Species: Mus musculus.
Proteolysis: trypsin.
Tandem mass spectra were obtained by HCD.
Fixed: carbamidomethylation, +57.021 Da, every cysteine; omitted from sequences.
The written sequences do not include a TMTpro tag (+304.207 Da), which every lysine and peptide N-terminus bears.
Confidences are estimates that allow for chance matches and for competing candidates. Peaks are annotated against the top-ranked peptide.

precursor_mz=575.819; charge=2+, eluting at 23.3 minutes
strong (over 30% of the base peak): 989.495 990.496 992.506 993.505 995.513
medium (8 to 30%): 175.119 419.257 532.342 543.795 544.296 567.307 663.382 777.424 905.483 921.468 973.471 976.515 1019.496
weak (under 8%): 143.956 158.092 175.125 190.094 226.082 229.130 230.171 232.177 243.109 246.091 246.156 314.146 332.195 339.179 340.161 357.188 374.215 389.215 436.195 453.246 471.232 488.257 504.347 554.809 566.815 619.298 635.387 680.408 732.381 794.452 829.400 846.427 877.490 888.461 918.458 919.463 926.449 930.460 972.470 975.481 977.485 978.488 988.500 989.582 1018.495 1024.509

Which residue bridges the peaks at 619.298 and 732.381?
Peak-to-peak difference 113.083; matches leucine or isoleucine (L/I), residue mass 113.084.

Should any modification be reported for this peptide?
No modifications to list.

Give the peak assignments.
y1-NH3 158.092 | y1 175.119 | y2-NH3 229.130 | y2 246.156 | NQA internal 314.146 | y3-NH3 357.188 | y3 374.215 | b1 419.257 | y4-NH3 471.232 | y4 488.257 | a2 504.347 | b2 532.342 | parent-H2O++ 566.815 | parent-NH3++ 567.307 | y5 619.298 | a3 635.387 | b3 663.382 | y6 732.381 | b4 777.424 | a5 877.490 | b5-NH3 888.461 | b5 905.483 | b6 976.515

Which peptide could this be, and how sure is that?
NLMNQAR (confident, 99%)

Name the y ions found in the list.
y1, y2, y3, y4, y5 and y6.

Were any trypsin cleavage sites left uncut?
No.